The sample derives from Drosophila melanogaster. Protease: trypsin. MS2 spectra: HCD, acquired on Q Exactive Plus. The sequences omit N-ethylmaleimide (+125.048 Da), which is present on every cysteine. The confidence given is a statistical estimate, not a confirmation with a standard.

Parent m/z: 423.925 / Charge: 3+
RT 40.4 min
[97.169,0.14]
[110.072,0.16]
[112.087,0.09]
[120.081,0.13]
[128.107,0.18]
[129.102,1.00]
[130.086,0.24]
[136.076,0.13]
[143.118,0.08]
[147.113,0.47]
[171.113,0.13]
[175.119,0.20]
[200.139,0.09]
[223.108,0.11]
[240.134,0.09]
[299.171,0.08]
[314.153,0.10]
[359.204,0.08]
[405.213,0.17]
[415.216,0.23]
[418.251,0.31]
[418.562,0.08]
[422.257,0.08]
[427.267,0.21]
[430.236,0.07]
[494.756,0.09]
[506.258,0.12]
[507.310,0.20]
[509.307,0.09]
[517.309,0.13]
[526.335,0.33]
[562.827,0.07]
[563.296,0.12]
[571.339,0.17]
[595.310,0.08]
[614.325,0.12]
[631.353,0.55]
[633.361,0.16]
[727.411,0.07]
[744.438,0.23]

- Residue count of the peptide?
  11 residues.

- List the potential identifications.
  KQAVVLNDRVK
Assignment confidence: 99%

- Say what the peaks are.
  112.087 = R-NH3 immonium | 120.081 = b2-H2O++ | 129.102 = y1-H2O | 130.086 = y1-NH3 | 143.118 = int(AV-CO) | 147.113 = y1 | 171.113 = int(AV) | 240.134 = b2-NH3 | 299.171 = int(QAV) | 418.251 = precursor-NH3+++ | 422.257 = y7++ | 427.267 = b4 | 507.310 = y9++ | 509.307 = b5-NH3 | 517.309 = y4 | 526.335 = b5 | 562.827 = y10-NH3++ | 571.339 = y10++ | 614.325 = y5-NH3 | 631.353 = y5 | 727.411 = y6-NH3 | 744.438 = y6

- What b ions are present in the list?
  b4 and b5.

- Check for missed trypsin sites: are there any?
  The chain stayed uncut after K1 and R9, which makes 2.

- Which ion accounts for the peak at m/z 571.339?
  The ion y10++ accounts for m/z 571.339: the last 10 residues (QAVVLNDRVK), charge 2+.